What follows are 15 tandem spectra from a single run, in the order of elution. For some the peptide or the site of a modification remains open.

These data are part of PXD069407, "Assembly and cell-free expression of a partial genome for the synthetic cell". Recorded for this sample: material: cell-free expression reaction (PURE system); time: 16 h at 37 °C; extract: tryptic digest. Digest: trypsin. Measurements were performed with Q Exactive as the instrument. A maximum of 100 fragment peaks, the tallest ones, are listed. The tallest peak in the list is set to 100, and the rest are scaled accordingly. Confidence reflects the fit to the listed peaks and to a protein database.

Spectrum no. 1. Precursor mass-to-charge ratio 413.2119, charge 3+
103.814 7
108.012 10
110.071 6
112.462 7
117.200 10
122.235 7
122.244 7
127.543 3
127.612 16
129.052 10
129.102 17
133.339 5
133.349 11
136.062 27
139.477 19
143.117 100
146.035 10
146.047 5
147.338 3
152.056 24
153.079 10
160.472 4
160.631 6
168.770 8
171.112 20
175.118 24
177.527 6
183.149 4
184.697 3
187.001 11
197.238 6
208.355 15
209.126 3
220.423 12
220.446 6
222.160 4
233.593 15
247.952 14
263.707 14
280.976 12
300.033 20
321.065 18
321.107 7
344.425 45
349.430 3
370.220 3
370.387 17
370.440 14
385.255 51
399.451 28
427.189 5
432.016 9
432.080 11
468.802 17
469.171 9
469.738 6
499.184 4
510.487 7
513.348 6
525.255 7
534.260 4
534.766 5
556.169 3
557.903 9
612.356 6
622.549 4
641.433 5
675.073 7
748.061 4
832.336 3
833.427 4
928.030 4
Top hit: AVESGDKKPLR with a calcium ion in place of two protons (+37.947 Da) (unlocalised) (confidence 90%)
Assignments: 143.117: a2 | 385.255: y3 | 175.118: y1 | 171.112: b2 | 525.255: y9-H2O++ | 469.738: y8++ | 513.348: y4 | 534.766: y9++ isotope | 427.189: b8++ | 534.260: y9++ | 833.427: y7-H2O

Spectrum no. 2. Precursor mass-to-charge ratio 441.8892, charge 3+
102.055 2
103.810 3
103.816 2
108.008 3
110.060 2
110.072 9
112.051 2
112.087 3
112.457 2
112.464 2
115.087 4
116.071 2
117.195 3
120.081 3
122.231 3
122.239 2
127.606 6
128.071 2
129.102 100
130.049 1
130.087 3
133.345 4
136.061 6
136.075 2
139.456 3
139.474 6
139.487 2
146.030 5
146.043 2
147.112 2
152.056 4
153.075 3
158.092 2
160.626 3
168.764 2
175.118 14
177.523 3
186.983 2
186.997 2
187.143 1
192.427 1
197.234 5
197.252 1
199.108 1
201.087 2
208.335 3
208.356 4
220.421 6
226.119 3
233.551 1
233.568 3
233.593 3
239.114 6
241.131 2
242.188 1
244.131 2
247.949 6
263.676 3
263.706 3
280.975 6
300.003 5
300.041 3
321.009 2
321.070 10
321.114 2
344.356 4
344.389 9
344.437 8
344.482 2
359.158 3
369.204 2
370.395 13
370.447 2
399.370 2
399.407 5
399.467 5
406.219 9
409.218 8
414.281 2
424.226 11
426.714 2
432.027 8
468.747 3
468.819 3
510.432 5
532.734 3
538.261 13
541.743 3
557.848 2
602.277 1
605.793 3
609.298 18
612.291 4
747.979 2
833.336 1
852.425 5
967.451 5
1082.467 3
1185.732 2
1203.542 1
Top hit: IKDN[Deamidated]DKAEYAR (confidence 99%)
Explained intensity: 18%
Assignments: 609.298: y5 | 175.118: y1 | 538.261: y4 | 409.218: y3 | 852.425: y7 | 967.451: y8 | 541.743: y9++ | 605.793: y10++ | 1082.467: y9 | 112.087: immonium R-NH3 | 532.734: y9-H2O++ | 136.075: immonium Y | 102.055: immonium E | 426.714: y7++ | 158.092: y1-NH3 | 369.204: y6++ | 242.188: b2

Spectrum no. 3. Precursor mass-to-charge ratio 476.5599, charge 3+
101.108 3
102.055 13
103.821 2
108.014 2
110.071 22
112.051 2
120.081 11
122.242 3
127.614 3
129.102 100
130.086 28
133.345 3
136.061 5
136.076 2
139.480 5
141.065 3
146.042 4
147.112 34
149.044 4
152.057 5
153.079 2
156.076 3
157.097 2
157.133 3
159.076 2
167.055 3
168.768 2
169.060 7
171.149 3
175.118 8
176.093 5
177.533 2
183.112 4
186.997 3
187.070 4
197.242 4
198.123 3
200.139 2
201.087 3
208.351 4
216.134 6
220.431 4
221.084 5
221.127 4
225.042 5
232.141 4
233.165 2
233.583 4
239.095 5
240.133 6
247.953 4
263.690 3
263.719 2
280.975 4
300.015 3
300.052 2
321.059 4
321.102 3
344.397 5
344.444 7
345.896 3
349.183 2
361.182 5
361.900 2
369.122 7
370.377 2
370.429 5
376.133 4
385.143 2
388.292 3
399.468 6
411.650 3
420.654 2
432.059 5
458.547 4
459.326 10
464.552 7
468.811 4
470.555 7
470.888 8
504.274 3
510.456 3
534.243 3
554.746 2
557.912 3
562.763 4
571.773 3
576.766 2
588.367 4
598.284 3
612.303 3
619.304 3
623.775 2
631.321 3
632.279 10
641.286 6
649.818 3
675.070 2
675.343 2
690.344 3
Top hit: EGVSKDDAEALKK with a calcium ion in place of two protons (+37.947 Da); the site is not settled (confidence 90%)
Assignments: 129.102: y1-H2O | 147.112: y1 | 130.086: y1-NH3 | 102.055: a1 | 459.326: y4 | 632.279: b12-H2O++ | 470.888: precursor-NH3+++ | 169.060: b2-H2O | 470.555: precursor-H2O+++ | 641.286: b12++ | 588.367: y5 | 187.070: b2 | 376.133: b7-H2O++ | 562.763: y10-H2O++ | 612.303: y11-H2O++ | 411.650: b8-H2O++ | 571.773: y10++ | 598.284: b6-H2O | 649.818: y12++ | 388.292: y3 | 101.108: immonium K | 159.076: a2 | 420.654: b8++ | 385.143: b7++

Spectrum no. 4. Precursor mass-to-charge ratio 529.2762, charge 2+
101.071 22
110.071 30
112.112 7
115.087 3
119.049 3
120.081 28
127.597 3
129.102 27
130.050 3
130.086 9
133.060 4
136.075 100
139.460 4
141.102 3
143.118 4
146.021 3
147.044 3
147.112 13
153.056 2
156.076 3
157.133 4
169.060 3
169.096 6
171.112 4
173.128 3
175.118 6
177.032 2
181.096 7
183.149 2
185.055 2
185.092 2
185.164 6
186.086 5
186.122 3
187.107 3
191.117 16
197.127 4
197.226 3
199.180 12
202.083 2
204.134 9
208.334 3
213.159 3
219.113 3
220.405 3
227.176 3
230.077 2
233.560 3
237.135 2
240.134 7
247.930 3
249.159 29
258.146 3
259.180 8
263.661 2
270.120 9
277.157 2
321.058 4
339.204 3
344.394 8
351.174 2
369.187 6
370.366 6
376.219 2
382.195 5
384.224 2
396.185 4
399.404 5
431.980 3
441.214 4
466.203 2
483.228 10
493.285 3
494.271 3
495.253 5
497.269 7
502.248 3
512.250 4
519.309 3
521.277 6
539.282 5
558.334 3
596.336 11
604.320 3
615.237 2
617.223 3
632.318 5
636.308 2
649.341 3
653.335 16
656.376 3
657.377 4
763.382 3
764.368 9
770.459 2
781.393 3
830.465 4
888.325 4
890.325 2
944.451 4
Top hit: LYQGINVHN (confidence 95%)
Explained intensity: 38%
Assignments: 136.075: immonium Y | 110.071: immonium H | 249.159: a2 | 101.071: immonium Q | 653.335: y6 | 483.228: y4 | 270.120: y2 | 764.368: y7-NH3 | 369.187: y3 | 133.060: y1 | 944.451: y8 | 781.393: y7 | 466.203: y4-NH3 | 351.174: y3-H2O | 384.224: internal GINV | 636.308: y6-NH3 | 277.157: b2

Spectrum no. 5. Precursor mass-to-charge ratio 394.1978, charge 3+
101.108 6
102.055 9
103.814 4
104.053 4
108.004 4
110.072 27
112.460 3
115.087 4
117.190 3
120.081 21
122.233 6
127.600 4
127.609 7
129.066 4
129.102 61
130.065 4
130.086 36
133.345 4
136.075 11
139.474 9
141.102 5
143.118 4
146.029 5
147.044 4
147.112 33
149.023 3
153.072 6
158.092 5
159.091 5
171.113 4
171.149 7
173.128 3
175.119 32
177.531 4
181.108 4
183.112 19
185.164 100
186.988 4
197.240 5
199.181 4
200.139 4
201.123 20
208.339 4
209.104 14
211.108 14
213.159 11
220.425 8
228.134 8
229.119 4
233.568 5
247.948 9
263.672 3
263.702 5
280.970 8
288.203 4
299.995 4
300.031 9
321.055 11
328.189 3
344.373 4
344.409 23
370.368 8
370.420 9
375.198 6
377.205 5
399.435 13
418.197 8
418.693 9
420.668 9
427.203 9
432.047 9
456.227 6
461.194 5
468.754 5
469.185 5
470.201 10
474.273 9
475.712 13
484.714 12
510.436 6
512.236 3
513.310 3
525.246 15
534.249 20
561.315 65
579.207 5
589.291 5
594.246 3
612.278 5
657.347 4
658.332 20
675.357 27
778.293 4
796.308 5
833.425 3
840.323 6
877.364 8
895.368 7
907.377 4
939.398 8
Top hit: LVDIVEPTEK + a calcium ion in place of two protons (+37.947 Da) (site open) (confidence 90%)
Assignments: 185.164: a2 | 129.102: y1-H2O | 130.086: y1-NH3 | 147.112: y1 | 534.249: y9++ | 525.246: y9-H2O++ | 475.712: y8-H2O++ | 484.714: y8++ | 213.159: b2 | 427.203: y7++ | 102.055: immonium E | 418.693: y7-NH3++ | 418.197: y7-H2O++ | 101.108: immonium K | 377.205: y3 | 229.119: y4-NH3++ | 328.189: b3

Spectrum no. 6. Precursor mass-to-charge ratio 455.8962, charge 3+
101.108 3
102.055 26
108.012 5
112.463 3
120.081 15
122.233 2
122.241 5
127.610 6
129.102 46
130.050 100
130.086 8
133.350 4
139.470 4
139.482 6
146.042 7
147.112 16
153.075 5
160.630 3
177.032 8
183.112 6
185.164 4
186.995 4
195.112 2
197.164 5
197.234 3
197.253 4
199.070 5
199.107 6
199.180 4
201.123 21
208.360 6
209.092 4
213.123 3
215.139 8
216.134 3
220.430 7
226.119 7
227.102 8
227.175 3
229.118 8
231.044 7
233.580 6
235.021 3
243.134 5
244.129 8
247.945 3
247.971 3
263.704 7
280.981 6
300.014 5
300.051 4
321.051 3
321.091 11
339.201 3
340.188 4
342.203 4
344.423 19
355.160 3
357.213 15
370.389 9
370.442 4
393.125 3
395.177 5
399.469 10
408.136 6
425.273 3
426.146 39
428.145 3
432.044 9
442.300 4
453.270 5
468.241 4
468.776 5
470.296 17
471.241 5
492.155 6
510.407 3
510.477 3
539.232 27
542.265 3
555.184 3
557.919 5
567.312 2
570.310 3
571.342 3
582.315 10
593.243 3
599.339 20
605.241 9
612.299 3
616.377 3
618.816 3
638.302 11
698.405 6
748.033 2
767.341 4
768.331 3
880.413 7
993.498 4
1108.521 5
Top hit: KDILEVIC[Glutathione]K (confidence 90%)
Explained intensity: 28%
Assignments: 129.102: y1-H2O | 102.055: immonium E | 599.339: b5 | 470.296: b4 | 147.112: y1 | 357.213: b3 | 582.315: b5-NH3 | 130.086: y1-NH3 | 244.129: b2 | 227.102: b2-NH3 | 226.119: b2-H2O | 698.405: b6 | 453.270: b4-NH3 | 767.341: y4 | 340.188: b3-NH3 | 442.300: a4 | 555.184: y2 | 216.134: a2 | 571.342: a5 | 101.108: a1 | 339.201: b3-H2O

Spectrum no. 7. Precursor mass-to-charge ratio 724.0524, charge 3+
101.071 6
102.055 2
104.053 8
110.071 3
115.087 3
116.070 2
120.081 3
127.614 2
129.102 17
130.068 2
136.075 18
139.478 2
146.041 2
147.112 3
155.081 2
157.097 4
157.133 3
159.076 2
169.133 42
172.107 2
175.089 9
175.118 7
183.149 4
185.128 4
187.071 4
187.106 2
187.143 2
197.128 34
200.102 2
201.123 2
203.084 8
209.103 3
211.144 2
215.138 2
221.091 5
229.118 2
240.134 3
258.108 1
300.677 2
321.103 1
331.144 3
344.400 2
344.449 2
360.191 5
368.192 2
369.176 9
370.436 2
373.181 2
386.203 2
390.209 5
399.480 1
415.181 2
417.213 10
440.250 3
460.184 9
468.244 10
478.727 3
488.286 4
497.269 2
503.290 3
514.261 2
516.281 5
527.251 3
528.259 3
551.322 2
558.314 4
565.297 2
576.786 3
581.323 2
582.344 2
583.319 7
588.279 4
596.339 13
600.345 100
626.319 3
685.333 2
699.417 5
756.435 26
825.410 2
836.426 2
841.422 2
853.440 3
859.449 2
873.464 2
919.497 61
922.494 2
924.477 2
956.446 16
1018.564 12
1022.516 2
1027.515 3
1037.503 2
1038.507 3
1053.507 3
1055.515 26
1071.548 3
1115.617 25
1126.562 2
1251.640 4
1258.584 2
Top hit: MAQEKPGVDVPVYGVPINTR (confidence 75%)
Assignments: 600.345: y5 | 919.497: y8 | 169.133: internal VP-CO | 197.128: internal VP | 1055.515: b10 | 756.435: y7 | 1115.617: y10 | 136.075: immonium Y | 129.102: internal GV-CO | 956.446: b9 | 1018.564: y9 | 417.213: internal PVYG | 468.244: internal PGVDV | 175.089: a2 | 460.184: b4 | 369.176: internal PGVD | 203.084: b2 | 104.053: immonium M | 583.319: y5-NH3 | 175.118: y1 | 101.071: immonium Q | 390.209: y3 | 360.191: internal PVY | 221.091: internal YG | 516.281: internal PVYGV | 699.417: y6 | 558.314: y10++ | 1251.640: b12 | 588.279: b5 | 157.097: internal GV | 183.149: internal PI-CO | 478.727: b9++ | 528.259: b10++ | 576.786: b11++ | 503.290: y4 | 1027.515: a10 | 626.319: b12++ | 1038.507: b10-H2O isotope | 331.144: b3 | 1037.503: b10-H2O | 200.102: internal AQ | 373.181: y3-NH3 | 386.203: internal QEK | 102.055: immonium E | 841.422: b8 | 155.081: internal PG | 300.677: y5++ | 825.410: b16-H2O++ | 565.297: internal PGVDVP | 685.333: b6 | 368.192: internal QEK-H2O | 211.144: internal PI | 172.107: internal AQ-CO | 258.108: internal QE

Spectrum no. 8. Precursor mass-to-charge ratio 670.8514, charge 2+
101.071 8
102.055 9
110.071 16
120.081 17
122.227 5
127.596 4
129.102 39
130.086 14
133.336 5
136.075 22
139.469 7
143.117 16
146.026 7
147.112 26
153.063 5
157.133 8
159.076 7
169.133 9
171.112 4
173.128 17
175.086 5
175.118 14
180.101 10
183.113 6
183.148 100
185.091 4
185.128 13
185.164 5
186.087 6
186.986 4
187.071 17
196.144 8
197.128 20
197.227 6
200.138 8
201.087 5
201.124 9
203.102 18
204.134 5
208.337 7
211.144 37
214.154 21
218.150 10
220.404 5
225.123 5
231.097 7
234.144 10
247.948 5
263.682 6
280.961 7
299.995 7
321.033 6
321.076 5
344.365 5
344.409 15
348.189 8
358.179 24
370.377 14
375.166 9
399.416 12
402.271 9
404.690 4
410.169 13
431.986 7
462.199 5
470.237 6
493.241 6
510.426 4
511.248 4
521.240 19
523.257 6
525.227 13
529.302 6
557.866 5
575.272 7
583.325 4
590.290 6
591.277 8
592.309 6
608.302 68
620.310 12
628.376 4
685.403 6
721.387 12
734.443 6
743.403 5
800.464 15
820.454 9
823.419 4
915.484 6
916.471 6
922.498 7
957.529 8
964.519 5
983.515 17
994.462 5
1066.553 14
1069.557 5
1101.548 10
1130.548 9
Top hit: PIM[Oxidation]YVLPYNSK (confidence 99%)
Explained intensity: 44%
Assignments: 183.148: a2 | 608.302: y5 | 129.102: y1-H2O | 211.144: b2 | 147.112: y1 | 358.179: b3 | 136.075: immonium Y | 521.240: b4 | 983.515: y8 | 130.086: y1-NH3 | 1066.553: y9-CH4SO | 620.310: b5 | 721.387: y6 | 234.144: y2 | 820.454: y7 | 375.166: internal PYN | 1130.548: y9 | 348.189: y3 | 591.277: y5-NH3 | 523.257: internal IM[Oxidation]YV | 590.290: y5-H2O | 493.241: y4-H2O | 462.199: internal PYNS | 511.248: y4

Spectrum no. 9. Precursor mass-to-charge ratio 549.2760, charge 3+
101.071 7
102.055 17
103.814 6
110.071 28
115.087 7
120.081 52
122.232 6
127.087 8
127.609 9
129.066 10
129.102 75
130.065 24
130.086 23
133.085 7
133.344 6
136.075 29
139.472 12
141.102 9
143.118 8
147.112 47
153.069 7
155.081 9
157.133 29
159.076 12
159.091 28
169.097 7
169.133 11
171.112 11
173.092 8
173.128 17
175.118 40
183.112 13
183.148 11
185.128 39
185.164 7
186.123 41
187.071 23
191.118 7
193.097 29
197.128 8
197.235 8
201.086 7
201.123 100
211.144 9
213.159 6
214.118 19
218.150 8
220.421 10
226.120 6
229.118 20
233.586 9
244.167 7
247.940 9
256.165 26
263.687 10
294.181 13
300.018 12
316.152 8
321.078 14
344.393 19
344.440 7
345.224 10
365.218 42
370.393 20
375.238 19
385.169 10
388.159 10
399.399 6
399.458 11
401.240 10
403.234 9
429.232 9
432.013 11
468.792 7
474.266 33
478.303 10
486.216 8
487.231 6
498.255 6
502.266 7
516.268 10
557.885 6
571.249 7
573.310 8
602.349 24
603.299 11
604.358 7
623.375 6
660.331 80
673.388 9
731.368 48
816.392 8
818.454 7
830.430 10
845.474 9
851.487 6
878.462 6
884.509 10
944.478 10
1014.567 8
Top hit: LSDISWNVAGEEAVR (confidence 99%)
Explained intensity: 30%
Assignments: 201.123: b2 | 660.331: y6 | 731.368: y7 | 175.118: y1 | 474.266: y4 | 159.091: immonium W | 102.055: immonium E | 173.128: a2 | 183.112: b2-H2O | 603.299: y5 | 345.224: y3 | 401.240: a4 | 944.478: y9 | 388.159: internal SWN | 516.268: b5 | 830.430: y8 | 429.232: b4 | 316.152: b3 | 816.392: b7 | 487.231: internal SWNV | 498.255: b5-H2O

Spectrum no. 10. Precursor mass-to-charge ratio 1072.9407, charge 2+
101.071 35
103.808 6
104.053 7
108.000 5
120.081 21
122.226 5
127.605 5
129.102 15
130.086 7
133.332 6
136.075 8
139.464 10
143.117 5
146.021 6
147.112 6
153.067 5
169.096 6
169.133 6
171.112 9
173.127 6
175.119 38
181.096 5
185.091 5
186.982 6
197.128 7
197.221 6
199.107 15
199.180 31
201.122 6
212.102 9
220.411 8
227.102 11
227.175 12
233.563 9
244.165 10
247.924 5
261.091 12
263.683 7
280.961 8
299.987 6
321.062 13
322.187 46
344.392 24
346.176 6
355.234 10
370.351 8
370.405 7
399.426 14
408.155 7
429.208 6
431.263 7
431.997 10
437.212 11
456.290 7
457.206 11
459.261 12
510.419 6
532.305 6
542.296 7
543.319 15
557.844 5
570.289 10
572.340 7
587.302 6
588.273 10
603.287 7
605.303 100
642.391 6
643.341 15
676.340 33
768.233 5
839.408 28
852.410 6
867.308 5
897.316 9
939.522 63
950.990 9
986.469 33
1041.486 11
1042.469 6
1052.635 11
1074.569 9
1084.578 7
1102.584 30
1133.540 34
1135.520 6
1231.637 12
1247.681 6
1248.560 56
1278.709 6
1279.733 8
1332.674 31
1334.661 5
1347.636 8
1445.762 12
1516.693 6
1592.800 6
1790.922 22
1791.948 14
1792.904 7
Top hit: ISQSVDDVDFFYAPADFR, carrying an iron(III) ion in place of three protons (+52.911 Da) at an undetermined site (confidence 90%)
Assignments: 605.303: y5 | 1248.560: y10 | 322.187: y2 | 175.119: y1 | 101.071: immonium Q | 1133.540: y9 | 986.469: y8 | 676.340: y6 | 839.408: y7 | 120.081: immonium F | 437.212: y3 | 588.273: y5-NH3 | 897.316: b8 | 1347.636: y11 | 136.075: immonium Y | 201.122: b2 | 173.127: a2

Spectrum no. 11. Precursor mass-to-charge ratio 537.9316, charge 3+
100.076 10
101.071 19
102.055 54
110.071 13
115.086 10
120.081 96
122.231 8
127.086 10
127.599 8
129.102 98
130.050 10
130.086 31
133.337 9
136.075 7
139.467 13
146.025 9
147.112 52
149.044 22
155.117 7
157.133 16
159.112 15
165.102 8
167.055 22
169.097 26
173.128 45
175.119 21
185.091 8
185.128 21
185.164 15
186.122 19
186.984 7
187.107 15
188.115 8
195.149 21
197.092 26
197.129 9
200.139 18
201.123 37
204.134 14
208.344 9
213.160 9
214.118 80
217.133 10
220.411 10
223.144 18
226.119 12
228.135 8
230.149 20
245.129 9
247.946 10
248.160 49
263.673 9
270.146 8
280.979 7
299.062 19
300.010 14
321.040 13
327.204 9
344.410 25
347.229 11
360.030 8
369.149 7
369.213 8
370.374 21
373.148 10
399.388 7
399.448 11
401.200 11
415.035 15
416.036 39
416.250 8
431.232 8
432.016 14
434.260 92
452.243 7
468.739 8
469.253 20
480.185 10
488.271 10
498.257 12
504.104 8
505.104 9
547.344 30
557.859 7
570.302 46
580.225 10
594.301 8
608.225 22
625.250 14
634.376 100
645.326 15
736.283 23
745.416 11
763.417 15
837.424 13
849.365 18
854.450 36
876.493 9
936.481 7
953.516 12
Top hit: VNLVEQLESLSVTK with an iron(III) ion in place of three protons (+52.911 Da) (unlocalised) (confidence 90%)
Assignments: 634.376: y6 | 129.102: y1-H2O | 434.260: y4 | 214.118: b2 | 102.055: immonium E | 147.112: y1 | 248.160: y2 | 130.086: y1-NH3 | 547.344: y5 | 197.092: b2-NH3 | 736.283: b6 | 608.225: b5 | 230.149: y2-H2O | 186.122: a2 | 101.071: immonium Q | 849.365: b7 | 763.417: y7 | 347.229: y3 | 580.225: a5 | 327.204: b3 | 416.250: y4-H2O

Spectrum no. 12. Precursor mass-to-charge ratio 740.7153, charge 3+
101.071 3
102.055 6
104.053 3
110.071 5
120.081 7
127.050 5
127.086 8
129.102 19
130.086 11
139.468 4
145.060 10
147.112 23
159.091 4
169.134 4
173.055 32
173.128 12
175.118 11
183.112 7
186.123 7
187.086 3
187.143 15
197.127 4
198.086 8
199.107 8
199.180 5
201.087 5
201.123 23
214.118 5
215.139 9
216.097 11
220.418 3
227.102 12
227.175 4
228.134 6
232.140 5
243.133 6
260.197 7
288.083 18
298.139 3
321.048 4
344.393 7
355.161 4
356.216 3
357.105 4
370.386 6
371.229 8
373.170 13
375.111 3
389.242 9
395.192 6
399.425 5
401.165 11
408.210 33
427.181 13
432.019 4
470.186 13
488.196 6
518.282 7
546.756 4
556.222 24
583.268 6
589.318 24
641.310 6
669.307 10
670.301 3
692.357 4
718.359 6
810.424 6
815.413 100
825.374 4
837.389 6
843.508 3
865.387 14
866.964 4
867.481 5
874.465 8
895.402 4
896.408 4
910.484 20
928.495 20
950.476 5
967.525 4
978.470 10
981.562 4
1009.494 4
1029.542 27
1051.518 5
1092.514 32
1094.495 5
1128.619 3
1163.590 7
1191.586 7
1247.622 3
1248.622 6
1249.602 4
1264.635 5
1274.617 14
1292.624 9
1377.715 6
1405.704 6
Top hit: DGDISILELNVTLPEAEELK with a sodium ion in place of a proton (+21.982 Da) (unlocalised) (confidence 90%)
Assignments: 815.413: y7 | 408.210: y7++ | 173.055: b2 | 1092.514: b10 | 1029.542: y9 | 589.318: y5 | 556.222: internal PEAEE | 201.123: internal IS | 147.112: y1 | 910.484: y16++ | 928.495: y8 | 129.102: y1-H2O | 288.083: b3 | 187.143: internal TL-CO | 1274.617: b12-H2O | 865.387: b8 | 427.181: internal PEAE | 470.186: b5-H2O | 373.170: a4 | 173.128: internal IS-CO | 227.102: internal PE | 130.086: y1-NH3 | 401.165: b4 | 978.470: b9 | 145.060: a2 | 669.307: internal PEAEEL | 389.242: y3 | 1292.624: b12 | 215.139: internal TL | 371.229: y3-H2O | 199.107: internal PE-CO | 183.112: internal IS-H2O | 260.197: y2 | 1191.586: b11 | 518.282: y4 | 1163.590: a11 | 186.123: internal NV-CO | 718.359: y6 | 810.424: y14++ | 228.134: internal LN | 243.133: internal EL | 488.196: b5 | 583.268: b6-H2O | 1377.715: a13 | 837.389: a8 | 1405.704: b13 | 102.055: immonium E | 950.476: a9 | 199.180: internal IL-CO | 1264.635: a12 | 214.118: internal NV | 201.087: internal EA | 866.964: y15++ | 197.127: internal TL-H2O | 227.175: internal IL | 1128.619: y10 | 298.139: internal PEA

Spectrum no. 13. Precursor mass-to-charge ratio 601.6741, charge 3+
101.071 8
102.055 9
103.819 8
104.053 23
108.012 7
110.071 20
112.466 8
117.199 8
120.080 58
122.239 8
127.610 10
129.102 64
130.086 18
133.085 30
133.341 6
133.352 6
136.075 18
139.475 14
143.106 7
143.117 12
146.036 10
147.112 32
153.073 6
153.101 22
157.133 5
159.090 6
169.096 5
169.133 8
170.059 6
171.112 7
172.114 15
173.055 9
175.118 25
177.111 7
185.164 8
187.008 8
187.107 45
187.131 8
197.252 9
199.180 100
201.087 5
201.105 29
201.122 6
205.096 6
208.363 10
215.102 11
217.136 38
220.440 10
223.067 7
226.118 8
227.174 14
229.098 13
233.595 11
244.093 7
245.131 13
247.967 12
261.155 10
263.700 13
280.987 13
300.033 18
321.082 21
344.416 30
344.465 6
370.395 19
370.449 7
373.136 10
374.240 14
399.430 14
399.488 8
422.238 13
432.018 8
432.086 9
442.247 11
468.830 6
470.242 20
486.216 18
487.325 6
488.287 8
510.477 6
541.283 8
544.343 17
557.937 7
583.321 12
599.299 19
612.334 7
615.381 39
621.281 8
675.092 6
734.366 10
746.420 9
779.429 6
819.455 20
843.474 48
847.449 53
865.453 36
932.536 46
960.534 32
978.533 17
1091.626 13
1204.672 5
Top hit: IIDGAELLIPMAGLINK, carrying a sodium ion in place of a proton (+21.982 Da) at an undetermined site (confidence 90%)
Assignments: 199.180: a2 | 129.102: y1-H2O | 847.449: b8 | 843.474: y8 | 932.536: a9 | 615.381: y6 | 960.534: b9 | 147.112: y1 | 104.053: immonium M | 819.455: a8 | 470.242: internal PMAGL | 130.086: y1-NH3 | 544.343: y5 | 227.174: b2 | 374.240: y3 | 422.238: y8++ | 583.321: internal PMAGLI | 261.155: y2 | 734.366: b7 | 746.420: y7 | 102.055: immonium E | 621.281: b6 | 487.325: y4

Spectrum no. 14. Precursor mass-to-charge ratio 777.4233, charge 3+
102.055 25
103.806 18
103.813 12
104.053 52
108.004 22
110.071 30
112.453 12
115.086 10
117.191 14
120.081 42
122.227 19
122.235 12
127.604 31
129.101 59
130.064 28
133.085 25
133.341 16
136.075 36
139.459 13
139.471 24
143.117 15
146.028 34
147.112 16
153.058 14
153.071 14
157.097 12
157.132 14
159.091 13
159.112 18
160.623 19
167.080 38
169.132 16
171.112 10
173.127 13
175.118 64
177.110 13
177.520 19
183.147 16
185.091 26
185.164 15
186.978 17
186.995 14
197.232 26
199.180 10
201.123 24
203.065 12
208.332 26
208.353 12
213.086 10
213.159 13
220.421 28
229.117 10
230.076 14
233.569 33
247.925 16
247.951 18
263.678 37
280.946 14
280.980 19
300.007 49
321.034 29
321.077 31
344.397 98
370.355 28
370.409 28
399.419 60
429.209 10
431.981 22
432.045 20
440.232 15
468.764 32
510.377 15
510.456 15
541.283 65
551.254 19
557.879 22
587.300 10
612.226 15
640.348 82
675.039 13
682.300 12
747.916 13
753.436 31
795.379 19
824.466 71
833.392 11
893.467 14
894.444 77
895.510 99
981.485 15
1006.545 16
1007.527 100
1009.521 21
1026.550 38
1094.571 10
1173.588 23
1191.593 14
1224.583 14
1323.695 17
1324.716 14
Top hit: N[Deamidated]NIAHMLVLPSLMAAIVTQHR (confidence 60%); NN[Deamidated]IAHMLVLPSLMAAIVTQHR (confidence 40%)
The peaks do not settle the modification site.
Assignments (best match): 1007.527: b9 | 895.510: y8 | 640.348: y5 | 894.444: b8 | 824.466: y7 | 541.283: y4 | 175.118: y1 | 104.053: immonium M | 1026.550: y9 | 753.436: y6 | 110.071: immonium H | 1173.588: b11-H2O | 1009.521: y9-NH3 | 795.379: b7 | 551.254: b5 | 1323.695: y12 | 440.232: y3 | 1191.593: b11 | 230.076: b2 | 682.300: b6 | 587.300: b11-H2O++

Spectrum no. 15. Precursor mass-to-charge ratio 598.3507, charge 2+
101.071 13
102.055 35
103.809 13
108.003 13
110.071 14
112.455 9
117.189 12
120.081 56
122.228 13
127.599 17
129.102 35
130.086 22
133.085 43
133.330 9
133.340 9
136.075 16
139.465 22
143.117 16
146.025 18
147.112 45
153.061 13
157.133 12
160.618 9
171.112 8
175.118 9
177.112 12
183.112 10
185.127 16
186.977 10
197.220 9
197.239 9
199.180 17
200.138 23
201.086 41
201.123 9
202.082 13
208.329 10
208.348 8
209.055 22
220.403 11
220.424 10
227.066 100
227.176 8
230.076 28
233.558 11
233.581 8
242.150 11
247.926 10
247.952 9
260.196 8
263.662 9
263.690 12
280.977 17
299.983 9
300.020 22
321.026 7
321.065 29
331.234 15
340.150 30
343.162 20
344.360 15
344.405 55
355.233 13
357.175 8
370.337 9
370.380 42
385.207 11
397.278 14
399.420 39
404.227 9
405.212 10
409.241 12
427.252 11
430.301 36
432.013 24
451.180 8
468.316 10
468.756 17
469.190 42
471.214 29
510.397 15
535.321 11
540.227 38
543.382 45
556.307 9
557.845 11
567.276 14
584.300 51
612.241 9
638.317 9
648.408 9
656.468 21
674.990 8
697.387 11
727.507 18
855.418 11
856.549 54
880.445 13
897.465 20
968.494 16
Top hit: EN[Ammonia-loss]LEALLVALK (confidence 75%)
Assignments: 227.066: b2 | 856.549: y8 | 543.382: y5 | 147.112: y1 | 469.190: b4 | 540.227: b5 | 430.301: y4 | 129.102: y1-H2O | 102.055: a1 | 340.150: b3 | 209.055: b2-H2O | 130.086: y1-NH3 | 656.468: y6 | 727.507: y7 | 331.234: y3 | 397.278: internal ALLV | 427.252: internal LEAL | 260.196: y2 | 451.180: b4-H2O